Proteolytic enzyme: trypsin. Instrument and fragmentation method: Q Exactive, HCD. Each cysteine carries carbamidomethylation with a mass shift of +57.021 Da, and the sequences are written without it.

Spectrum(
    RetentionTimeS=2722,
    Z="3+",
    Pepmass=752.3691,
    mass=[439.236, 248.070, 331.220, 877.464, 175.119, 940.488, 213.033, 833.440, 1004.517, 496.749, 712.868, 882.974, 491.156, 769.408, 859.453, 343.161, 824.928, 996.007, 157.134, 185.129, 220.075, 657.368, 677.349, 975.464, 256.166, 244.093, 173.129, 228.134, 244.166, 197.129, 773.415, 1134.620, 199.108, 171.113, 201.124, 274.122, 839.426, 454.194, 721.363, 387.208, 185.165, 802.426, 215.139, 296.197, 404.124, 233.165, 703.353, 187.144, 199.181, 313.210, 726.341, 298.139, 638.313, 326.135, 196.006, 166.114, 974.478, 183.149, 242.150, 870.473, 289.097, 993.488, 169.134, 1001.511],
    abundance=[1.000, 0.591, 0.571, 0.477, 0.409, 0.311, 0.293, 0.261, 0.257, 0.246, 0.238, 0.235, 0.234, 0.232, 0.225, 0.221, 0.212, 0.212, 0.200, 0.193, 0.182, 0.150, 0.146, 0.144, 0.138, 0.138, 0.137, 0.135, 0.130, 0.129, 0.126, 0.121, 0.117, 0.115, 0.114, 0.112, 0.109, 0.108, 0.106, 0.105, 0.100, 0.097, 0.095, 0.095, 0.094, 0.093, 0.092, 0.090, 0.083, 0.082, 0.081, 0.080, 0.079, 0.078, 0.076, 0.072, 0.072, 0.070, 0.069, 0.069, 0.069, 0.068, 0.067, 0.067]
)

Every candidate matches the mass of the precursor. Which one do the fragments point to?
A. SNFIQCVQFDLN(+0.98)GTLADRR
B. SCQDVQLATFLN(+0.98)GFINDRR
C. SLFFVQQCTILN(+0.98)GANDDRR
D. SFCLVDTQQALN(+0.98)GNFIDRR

Candidate B, SCQDVQLATFLN(+0.98)GFINDRR. Ion types: b and y; matched: 3 for A, 15 for B, 4 for C and 6 for D.

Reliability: near certain, 99%
Ions assigned:
175.119: y1
331.220: y2
166.114: y2^2
877.464: y7
439.236: y7^2
496.749: y8^2
677.349: y11^2
712.868: y12^2
769.408: y13^2
833.440: y14^2
882.974: y15^2
940.488: y16^2
1004.517: y17^2
248.070: b2
491.156: b4
313.210: y2-H2O
802.426: y6-H2O
859.453: y7-H2O
974.478: y8-H2O
975.464: y8-NH3
824.928: y14-NH3^2
996.007: y17-NH3^2
220.075: a2
157.134: internal LA-CO
185.129: internal LA
228.134: internal VQ
242.150: internal QL
244.093: internal QD
289.097: internal CQ
343.161: internal QDV
404.124: internal CQD